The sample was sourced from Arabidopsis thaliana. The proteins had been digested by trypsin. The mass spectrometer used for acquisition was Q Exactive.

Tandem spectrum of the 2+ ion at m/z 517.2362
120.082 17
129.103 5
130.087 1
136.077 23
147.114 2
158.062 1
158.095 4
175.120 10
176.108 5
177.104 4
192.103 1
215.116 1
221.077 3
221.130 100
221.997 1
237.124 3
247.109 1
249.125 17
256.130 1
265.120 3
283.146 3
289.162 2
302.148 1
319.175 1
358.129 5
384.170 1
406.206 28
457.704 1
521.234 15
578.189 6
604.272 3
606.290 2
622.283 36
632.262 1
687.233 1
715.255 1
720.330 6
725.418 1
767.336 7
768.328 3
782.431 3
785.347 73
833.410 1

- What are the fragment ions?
  175.120 y1 +R
319.175 y3 +SG
406.206 y4 +S
521.234 y5 +D
622.283 y6 +T
785.347 y7 +Y
249.125 b2 +TF
158.095 y1-NH3
215.116 y2-NH3
302.148 y3-NH3
604.272 y6-H2O
767.336 y7-H2O
768.328 y7-NH3
384.170 y7-H2O^2
457.704 y8-H2O^2
221.130 a2
237.124 internal YT-CO
247.109 internal YT-H2O
265.120 internal YT
120.082 immonium F
136.077 immonium Y

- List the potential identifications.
  TFYTDSSGR
Probability correct: 0.99

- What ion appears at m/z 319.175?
  The annotation at m/z 319.175 is y3, which stands for the last 3 residues (SGR), charge 1+.

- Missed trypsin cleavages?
  None present.